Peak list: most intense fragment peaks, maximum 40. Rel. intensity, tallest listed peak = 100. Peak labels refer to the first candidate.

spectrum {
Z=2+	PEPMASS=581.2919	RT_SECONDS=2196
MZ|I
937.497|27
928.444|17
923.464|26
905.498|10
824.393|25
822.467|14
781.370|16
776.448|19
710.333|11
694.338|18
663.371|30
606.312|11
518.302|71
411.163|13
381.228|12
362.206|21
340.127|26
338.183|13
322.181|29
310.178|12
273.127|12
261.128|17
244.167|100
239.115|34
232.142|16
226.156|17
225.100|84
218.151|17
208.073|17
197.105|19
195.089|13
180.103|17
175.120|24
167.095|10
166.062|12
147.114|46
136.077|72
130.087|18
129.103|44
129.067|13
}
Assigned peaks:
ion	m/z
y2+	244.167
b2+	225.100
y1+	147.114
y1-H2O+	129.103
y8+	937.497
b3+	340.127
a2+	197.105
y1-NH3+	130.087
y2-H2O+	226.156
b7+	781.370
y7+	822.467
b4+	411.163
y3+	381.228
b6+	710.333
Putative peptide: SHDAWLAHPK
Assignment confidence: strong, 90%
Formula: C53H76N16O14; Matched intensity: 44%; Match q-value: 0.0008; Protein match: Egg-specific protein (693022, Q17219); Specificity: one end was not made by the enzyme; Order not shown by the fragments: S1-H2, W5-L6

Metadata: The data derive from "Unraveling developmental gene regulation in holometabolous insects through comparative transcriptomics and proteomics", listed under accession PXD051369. Organism(s): Bombyx mori. The protease here was trypsin. The measurements used Orbitrap Exploris 480 as the mass spectrometer and HCD for fragmentation.